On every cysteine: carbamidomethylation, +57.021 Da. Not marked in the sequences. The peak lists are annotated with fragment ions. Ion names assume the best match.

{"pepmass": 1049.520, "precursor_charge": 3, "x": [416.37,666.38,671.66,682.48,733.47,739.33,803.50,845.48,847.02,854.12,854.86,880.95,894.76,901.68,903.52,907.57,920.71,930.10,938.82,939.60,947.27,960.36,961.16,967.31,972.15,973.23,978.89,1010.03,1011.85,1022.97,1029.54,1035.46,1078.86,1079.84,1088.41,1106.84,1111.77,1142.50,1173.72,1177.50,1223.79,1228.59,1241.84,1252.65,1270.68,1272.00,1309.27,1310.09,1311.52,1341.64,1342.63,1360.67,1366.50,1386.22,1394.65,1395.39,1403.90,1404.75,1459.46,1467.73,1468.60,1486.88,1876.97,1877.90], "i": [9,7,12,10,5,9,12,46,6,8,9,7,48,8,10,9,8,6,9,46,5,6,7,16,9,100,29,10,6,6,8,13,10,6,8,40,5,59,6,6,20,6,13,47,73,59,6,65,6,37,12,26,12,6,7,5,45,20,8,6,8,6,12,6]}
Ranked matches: not identified
Neutral mass: 3145.538 Da

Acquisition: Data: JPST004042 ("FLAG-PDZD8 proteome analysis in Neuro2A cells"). Sampled organism(s): Mus musculus. The study identifies proteins that bind PDZD8 in mouse Neuro2A cells. The FLAG-PDZD8 complex was immunopurified from cells stably expressing FLAG-PDZD8 or a control vector, separated by SDS-PAGE and analysed by shotgun proteomics; proteins found in the control were subtracted. Conditions of this sample: strain: Neuro2A; material: cells; extract: anti-FLAG immunoprecipitate, SDS-PAGE separated. The proteins underwent trypsin digestion. For these measurements the instrument was LTQ Orbitrap. The fragment scans are low resolution (about ±0.5 m/z).